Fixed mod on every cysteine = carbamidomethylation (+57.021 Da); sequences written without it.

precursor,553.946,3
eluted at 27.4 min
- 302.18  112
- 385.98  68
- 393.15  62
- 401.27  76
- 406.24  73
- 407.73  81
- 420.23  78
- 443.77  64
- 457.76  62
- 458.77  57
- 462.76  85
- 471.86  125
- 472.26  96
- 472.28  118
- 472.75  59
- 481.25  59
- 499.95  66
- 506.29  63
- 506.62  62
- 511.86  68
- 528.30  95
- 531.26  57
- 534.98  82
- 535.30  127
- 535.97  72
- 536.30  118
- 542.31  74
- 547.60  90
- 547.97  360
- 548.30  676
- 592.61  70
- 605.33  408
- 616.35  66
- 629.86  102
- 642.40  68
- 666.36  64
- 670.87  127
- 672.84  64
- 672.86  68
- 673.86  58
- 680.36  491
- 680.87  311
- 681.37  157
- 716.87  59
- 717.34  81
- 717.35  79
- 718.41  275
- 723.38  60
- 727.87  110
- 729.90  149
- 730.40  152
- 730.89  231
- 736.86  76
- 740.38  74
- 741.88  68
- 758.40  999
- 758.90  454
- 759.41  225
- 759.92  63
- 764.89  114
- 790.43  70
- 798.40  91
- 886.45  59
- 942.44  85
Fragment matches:
mz,ion
605.33,y5
718.41,y6
886.45,y8
443.77,y8²⁺
680.36,y12²⁺
729.90,y13²⁺
758.40,y14²⁺
535.30,y15³⁺
717.34,b7
942.44,b10
471.86,b10²⁺
528.30,b11²⁺
670.87,b13²⁺
764.89,b15²⁺
302.18,y3-H2O
462.76,b10-H2O²⁺
548.30,parent-H2O³⁺
Assignment: GSGVERMGPAIERMGL, probability 0.99
Mods: none | Formula: C68H118N22O22S2 | Backbone bonds with an ion: 10 of 15 | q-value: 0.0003 | Protein match: Heterogeneous nuclear ribonucleoprotein M (HNRNPM, P52272) | Organism: Homo sapiens | Termini: one end was not made by the enzyme | Residues the ladder does not order: E5-M7, P9-A10, E12-R13, M14-G15

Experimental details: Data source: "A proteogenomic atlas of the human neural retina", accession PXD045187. Sample source (organism): Homo sapiens. Sample details: material: neural retina; clinical group: healthy (no visual impairment). The sample was digested using chymotrypsin. MS instrument: timsTOF Pro 2. Fragment m/z values are accurate only to about 0.5.